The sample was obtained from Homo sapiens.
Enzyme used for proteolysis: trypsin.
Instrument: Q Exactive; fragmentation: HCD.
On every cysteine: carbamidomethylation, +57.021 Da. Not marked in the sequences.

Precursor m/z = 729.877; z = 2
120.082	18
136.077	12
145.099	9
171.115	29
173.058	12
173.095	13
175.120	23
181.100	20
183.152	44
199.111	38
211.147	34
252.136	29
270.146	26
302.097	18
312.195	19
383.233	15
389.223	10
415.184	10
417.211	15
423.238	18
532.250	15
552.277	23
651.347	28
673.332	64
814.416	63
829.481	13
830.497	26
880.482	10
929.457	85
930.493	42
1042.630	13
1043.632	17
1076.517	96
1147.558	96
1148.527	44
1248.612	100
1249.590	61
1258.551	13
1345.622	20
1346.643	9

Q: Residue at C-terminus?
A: It is arginine (R).

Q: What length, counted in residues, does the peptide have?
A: 12 residues in total.

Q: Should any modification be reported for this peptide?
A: None to report.

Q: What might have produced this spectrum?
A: LPTAFDYVEFTR [99%]

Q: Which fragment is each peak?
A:
1248.612 → y10
1076.517 → y8
1147.558 → y9
929.457 → y7
673.332 → y11^2+
814.416 → y6
183.152 → a2
199.111 → internal-PT
211.147 → b2
252.136 → internal-PTA-18
171.115 → internal-PT-28
651.347 → y5
270.146 → internal-PTA
175.120 → y1
552.277 → y4
181.100 → internal-PT-18
312.195 → b3
120.082 → imm F
423.238 → y3
383.233 → b4
173.095 → internal-TA
136.077 → imm Y
145.099 → internal-TA-28

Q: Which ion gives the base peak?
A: m/z 1248.612 is y10: the last 10 residues (TAFDYVEFTR), charge 1+.

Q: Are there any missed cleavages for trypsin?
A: No missed cleavages.

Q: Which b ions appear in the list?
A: b2, b3 and b4.